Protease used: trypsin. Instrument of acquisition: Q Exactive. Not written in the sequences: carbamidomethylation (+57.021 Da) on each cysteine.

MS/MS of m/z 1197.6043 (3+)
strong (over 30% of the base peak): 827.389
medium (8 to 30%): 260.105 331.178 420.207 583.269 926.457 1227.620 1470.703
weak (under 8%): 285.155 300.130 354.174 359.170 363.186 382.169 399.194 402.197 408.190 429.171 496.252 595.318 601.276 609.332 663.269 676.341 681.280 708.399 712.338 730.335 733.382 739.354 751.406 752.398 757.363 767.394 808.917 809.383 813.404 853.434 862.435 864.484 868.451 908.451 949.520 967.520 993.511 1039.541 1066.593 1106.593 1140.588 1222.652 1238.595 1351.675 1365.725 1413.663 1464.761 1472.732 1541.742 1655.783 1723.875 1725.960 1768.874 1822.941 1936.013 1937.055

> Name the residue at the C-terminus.
Lysine [K].

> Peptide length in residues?
Number of residues: 37.

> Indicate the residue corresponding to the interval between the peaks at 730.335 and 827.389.
That is a gap of 97.054, so it matches proline (P) (residue mass 97.053).

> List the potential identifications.
MAGVGGQGVVTGSHILSTAVINAGGESTIVPFYGSEK
Confidence in the match: confident, 99%

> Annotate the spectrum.
827.389: y7, 926.457: y8, 583.269: y5, 420.207: y4, 260.105: b3, 1470.703: y14, 331.178: a4, 1227.620: y11, 1464.761: b16, 809.383: y7-H2O, 1655.783: y16, 1039.541: y9, 1541.742: y15, 1140.588: y10, 730.335: y6, 681.280: internal PFYGSE, 359.170: b4, 1822.941: b20, 757.363: b9, 601.276: b7, 1351.675: b15, 853.434: b19-H2O²⁺, 363.186: y3, 1768.874: y17, 1723.875: b19, 402.197: y4-H2O, 1238.595: b14, 767.394: b17-H2O²⁺, 1936.013: b21, 739.354: b9-H2O, 676.341: b15²⁺, 408.190: internal PFY, 300.130: internal GGQG, 862.435: b19²⁺, 908.451: y8-H2O, 285.155: internal QGV

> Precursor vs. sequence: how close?
Taking 1197.6102 as the calculated m/z, the error equals -4.9 ppm.

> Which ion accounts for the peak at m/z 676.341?
The peak at m/z 676.341 comes from b15²⁺, that is, the first 15 residues (MAGVGGQGVVTGSHI), charge 2+.

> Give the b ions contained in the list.
b3, b4, b7, b9, b14, b15, b16, b19, b20 and b21.

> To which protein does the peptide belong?
2-oxoglutarate:ferredoxin oxidoreductase, gamma subunit (forC, A0A0K2G856), residues 9 to 45.